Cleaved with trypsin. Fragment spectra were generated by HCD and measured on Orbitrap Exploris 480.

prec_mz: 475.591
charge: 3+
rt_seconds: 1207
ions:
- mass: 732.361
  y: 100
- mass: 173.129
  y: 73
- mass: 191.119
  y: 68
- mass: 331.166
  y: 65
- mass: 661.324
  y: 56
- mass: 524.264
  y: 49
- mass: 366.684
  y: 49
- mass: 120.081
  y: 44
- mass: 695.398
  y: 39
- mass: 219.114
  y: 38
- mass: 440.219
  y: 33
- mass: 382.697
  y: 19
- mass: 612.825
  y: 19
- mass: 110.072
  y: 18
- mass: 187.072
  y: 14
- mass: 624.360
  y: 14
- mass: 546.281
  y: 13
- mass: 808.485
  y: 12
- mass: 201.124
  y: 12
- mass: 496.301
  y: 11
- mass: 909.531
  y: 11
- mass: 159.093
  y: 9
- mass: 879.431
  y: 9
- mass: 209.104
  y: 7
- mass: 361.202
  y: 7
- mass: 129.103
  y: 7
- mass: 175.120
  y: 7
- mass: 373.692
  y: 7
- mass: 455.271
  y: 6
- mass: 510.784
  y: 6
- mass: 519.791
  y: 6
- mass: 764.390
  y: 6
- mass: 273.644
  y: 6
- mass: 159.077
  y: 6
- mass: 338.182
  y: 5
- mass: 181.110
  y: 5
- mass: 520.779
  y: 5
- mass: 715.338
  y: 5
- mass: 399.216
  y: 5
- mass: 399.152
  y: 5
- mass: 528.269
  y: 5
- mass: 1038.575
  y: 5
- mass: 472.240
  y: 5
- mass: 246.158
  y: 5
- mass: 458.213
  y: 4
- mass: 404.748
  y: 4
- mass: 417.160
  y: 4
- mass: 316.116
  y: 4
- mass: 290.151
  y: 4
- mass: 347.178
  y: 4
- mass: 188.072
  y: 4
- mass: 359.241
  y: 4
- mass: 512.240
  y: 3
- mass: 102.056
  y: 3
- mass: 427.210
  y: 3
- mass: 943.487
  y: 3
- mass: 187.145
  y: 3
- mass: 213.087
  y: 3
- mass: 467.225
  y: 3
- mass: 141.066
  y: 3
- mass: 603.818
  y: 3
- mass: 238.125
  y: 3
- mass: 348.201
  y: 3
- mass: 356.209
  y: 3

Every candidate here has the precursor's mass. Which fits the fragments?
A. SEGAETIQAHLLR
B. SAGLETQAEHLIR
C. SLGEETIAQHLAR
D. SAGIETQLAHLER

The answer is C, SLGEETIAQHLAR. Match counts for b and y ions: 1 for A, 2 for B, 15 for C and 2 for D.

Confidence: 0.99
Fragment assignments: 173.129 = a2 | 695.398 = y6 | 612.825 = y11(2+) | 110.072 = immonium H | 624.360 = y5 | 808.485 = y7 | 201.124 = b2 | 496.301 = y4 | 909.531 = y8 | 175.120 = y1 | 455.271 = y8(2+) | 510.784 = y9-H2O(2+) | 519.791 = y9(2+) | 1038.575 = y9 | 246.158 = y2 | 404.748 = y7(2+) | 316.116 = int GEE | 359.241 = y3 | 102.056 = immonium E | 603.818 = y11-H2O(2+) | 348.201 = y6(2+)
Apparently also in the isolation window: AFAHYRW/2 at m/z 475.74, with 219.114 = b2 | 290.151 = b3 | 361.202 = y2 | 427.210 = b4 | 524.264 = y3 | 661.324 = y4 | 732.361 = y5 | 879.431 = y6